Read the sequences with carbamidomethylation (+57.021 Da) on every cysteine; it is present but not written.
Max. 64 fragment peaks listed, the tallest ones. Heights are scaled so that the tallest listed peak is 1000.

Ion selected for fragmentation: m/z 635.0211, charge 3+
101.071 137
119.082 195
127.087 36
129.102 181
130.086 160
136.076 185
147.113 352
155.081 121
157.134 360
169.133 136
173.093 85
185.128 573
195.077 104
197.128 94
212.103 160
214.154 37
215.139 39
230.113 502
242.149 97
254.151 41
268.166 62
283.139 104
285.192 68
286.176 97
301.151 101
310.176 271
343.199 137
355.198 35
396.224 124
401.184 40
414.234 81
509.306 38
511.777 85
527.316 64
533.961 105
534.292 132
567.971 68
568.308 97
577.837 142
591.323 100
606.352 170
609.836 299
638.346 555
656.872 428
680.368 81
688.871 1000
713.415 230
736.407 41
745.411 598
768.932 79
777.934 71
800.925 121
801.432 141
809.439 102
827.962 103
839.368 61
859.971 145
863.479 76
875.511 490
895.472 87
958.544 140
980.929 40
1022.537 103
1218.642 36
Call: LATQLTGPVM[+15.9949]PVRNVYK
Confidence: very strong, 99%
Mods: oxidation on M10
Calculated monoisotopic mass: 1902.0397 Da
Share of listed intensity explained: 87%
From protein: Large ribosomal subunit protein eL13 (RPL13, P26373)
Location: 146-162
Species: Homo sapiens
Labelled peaks:
ion	m/z
imm Q	101.071
internal GP-CO	127.087
y1-H2O	129.102
y1-NH3	130.086
imm Y	136.076
y1	147.113
internal GP	155.081
a2	157.134
internal PV-CO	169.133
internal AT	173.093
b2	185.128
internal PV	197.128
internal TQ-H2O	212.103
internal QL-CO	214.154
internal LT	215.139
internal TQ	230.113
internal QL	242.149
internal GPV	254.151
b3-H2O	268.166
internal ATQ-H2O	283.139
b3	286.176
internal ATQ	301.151
y2	310.176
internal TQL	343.199
internal TGPV	355.198
b4-H2O	396.224
internal GPVM[+15.9949]	401.184
b4	414.234
b5-H2O	509.306
y8^2+	511.777
b5	527.316
y10-CH4SO^2+	577.837
y11-CH4SO^2+	606.352
y10^2+	609.836
y11^2+	638.346
y12-CH4SO^2+	656.872
y12^2+	688.871
y13-CH4SO^2+	713.415
y13-H2O^2+	736.407
y13^2+	745.411
y14-NH3^2+	800.925
y14-NH3^2+ isotope	801.432
y14^2+	809.439
y15-CH4SO^2+	827.962
y15^2+	859.971
y7	875.511
y8-CH4SO	958.544
y8	1022.537

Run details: This sample is of Homo sapiens origin. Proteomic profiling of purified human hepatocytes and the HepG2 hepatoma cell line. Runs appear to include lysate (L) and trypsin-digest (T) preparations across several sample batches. The sample: method: Q Exactive, LC-MS/MS. The protease used was trypsin. The peptide ions were fragmented by HCD.